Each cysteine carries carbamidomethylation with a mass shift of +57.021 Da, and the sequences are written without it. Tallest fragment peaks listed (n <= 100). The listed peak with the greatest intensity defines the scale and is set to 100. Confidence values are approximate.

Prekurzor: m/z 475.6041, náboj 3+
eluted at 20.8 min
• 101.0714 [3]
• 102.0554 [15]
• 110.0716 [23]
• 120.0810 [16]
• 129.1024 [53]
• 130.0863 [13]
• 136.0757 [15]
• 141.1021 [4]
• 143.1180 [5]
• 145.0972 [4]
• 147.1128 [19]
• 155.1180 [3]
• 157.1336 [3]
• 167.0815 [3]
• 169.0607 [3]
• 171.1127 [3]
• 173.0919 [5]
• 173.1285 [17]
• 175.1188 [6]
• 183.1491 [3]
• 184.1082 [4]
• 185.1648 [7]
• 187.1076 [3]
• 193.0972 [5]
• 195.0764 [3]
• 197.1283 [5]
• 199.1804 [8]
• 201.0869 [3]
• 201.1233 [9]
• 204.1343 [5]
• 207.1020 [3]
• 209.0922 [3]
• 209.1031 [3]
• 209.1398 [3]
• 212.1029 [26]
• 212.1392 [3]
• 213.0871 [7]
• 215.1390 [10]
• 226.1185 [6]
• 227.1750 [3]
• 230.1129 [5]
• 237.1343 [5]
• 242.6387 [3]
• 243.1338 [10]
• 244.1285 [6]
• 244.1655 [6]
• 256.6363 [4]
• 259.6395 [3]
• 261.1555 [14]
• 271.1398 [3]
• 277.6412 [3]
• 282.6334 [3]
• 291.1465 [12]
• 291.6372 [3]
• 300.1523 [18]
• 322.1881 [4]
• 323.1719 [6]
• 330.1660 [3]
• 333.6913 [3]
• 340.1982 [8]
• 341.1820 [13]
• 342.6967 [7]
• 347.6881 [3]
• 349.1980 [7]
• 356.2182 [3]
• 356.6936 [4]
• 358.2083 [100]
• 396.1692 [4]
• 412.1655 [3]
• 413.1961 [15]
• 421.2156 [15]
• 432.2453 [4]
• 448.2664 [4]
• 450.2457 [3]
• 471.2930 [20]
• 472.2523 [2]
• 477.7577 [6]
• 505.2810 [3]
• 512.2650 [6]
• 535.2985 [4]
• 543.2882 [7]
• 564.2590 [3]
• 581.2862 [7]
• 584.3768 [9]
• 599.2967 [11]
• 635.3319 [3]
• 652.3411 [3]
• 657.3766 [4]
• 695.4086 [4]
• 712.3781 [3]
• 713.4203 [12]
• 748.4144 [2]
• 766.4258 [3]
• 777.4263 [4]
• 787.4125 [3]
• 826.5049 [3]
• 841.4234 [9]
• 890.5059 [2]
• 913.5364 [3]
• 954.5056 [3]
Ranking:
1. KM[Oxidation]HVSIEILPNK, 99%
Source protein: 3-phosphoshikimate 1-carboxyvinyltransferase (aroA, A3DGD9) | Measured neutral mass: 1423.790 Da | Stretches of unproven order: K1-H3
Fragment assignments: 102.0554: imm E, 110.0716: imm H, 129.1024: y1-H2O, 130.0863: y1-NH3, 147.1128: y1, 173.1285: internal SI-CO, 184.1082: internal PN-CO, 187.1076: internal VS, 199.1804: internal IL-CO, 201.1233: internal SI, 207.1020: b3++, 209.1398: internal HV-CO, 212.1029: internal PN, 212.1392: b2-CH4SO, 215.1390: internal IE-CO, 227.1750: internal IL, 237.1343: internal HV, 243.1338: internal IE, 244.1285: y2-NH3, 256.6363: b4++, 261.1555: y2, 291.1465: b5-H2O++, 291.6372: b5-NH3++, 300.1523: b5++, 330.1660: internal SIE, 340.1982: y3-H2O, 341.1820: y3-NH3, 347.6881: b6-H2O++, 349.1980: b3-CH4SO, 356.2182: internal IEI, 356.6936: b6++, 358.2083: y3, 396.1692: b3-NH3, 413.1961: b3, 421.2156: b7++, 448.2664: y8-H2O++, 471.2930: y4, 477.7577: b8++, 512.2650: b4, 535.2985: b5-CH4SO, 581.2862: b5-H2O, 584.3768: y5, 599.2967: b5, 695.4086: y6-H2O, 712.3781: b6, 713.4203: y6, 777.4263: b7-CH4SO, 826.5049: y7, 841.4234: b7, 890.5059: b8-CH4SO, 913.5364: y8, 954.5056: b8

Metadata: Experimental condition: organism: SEM1b microbial consortium (Ruminiclostridium thermocellum, Coprothermobacter proteolyticus, Methanothermobacter thermautotrophicus and others); material: cells from culture; medium: spruce cellulose medium; time: 23 h. Cleavage enzyme: trypsin. Acquired on Q Exactive with HCD.